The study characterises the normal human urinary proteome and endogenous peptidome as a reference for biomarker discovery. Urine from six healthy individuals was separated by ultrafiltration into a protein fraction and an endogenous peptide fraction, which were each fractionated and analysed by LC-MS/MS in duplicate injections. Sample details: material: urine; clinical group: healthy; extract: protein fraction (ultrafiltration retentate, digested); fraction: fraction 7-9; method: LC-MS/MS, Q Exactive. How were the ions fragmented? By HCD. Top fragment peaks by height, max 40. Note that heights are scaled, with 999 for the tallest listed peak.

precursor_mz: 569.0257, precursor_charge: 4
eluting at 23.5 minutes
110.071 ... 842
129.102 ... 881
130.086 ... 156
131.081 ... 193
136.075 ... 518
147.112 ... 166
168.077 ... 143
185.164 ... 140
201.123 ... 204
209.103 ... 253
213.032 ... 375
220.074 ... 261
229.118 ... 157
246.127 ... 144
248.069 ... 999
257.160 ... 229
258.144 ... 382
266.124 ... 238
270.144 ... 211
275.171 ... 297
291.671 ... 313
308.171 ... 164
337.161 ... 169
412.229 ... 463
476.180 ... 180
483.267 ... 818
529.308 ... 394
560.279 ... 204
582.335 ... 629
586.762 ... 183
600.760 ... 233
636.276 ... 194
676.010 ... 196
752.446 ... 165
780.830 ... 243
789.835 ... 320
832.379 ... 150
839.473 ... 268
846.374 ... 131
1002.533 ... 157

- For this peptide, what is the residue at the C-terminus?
  K, lysine.

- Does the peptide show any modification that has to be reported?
  Modified: yes (carbamidomethylation on C2 and carbamidomethylation on C8).

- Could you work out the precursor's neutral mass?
  Subtract 1.00728 from the m/z and multiply the result by 4: 2272.074 Da.

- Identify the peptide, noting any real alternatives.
  SC(+57.02)LDLKEC(+57.02)GHAYSGIVAHQK (prob. 0.99)

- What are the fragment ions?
  110.071 [imm. H], 129.102 [y1-18], 130.086 [y1-17], 136.075 [imm. Y], 147.112 [y1], 201.123 [int(LD-28)], 209.103 [int(HA)], 220.074 [a2], 229.118 [int(LD)], 248.069 [b2], 257.160 [y2-18], 258.144 [y2-17], 266.124 [int(HQ)], 275.171 [y2], 291.671 [y5^2], 308.171 [int(VAH)], 337.161 [int(AHQ)], 412.229 [y3], 476.180 [b4], 483.267 [y4], 582.335 [y5], 600.760 [b10^2], 636.276 [b11^2], 676.010 [y18^3], 752.446 [y7], 780.830 [b14-18^2], 789.835 [b14^2], 839.473 [y8], 846.374 [b15^2], 1002.533 [y9]

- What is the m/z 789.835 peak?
  m/z 789.835 is assigned as b14^2, that is, the first 14 residues (SCLDLKECGHAYSG), charge 2+.

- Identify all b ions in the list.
  b2, b4, b10, b11, b14 and b15.

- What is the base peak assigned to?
  The signal at m/z 248.069 is annotated b2: the first 2 residues (SC), charge 1+.

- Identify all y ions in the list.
  y1, y2, y3, y4, y5, y7, y8, y9 and y18.